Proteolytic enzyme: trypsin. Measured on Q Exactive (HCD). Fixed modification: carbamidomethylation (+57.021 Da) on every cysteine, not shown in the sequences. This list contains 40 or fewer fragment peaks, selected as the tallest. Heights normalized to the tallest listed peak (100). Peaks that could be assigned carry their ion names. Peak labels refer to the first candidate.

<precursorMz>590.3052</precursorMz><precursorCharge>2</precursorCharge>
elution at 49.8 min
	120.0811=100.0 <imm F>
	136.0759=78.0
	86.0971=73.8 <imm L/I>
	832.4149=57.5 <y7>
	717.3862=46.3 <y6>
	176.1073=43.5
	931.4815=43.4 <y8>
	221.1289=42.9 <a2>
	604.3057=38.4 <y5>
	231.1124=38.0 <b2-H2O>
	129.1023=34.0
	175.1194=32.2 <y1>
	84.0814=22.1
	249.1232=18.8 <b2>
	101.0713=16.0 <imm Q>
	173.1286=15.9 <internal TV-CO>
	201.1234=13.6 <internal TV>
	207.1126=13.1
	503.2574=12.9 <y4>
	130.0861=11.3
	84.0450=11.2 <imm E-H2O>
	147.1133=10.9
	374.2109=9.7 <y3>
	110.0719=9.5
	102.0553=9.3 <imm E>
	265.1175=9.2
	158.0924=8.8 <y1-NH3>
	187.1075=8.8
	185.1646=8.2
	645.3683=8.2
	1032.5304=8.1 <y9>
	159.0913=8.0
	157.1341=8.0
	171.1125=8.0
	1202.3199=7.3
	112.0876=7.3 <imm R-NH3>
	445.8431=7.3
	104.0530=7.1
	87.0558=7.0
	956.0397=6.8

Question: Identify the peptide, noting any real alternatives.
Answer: FTVDLTEQAR
Match confidence: confident
Close rivals: n/a

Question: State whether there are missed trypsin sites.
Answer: None were missed.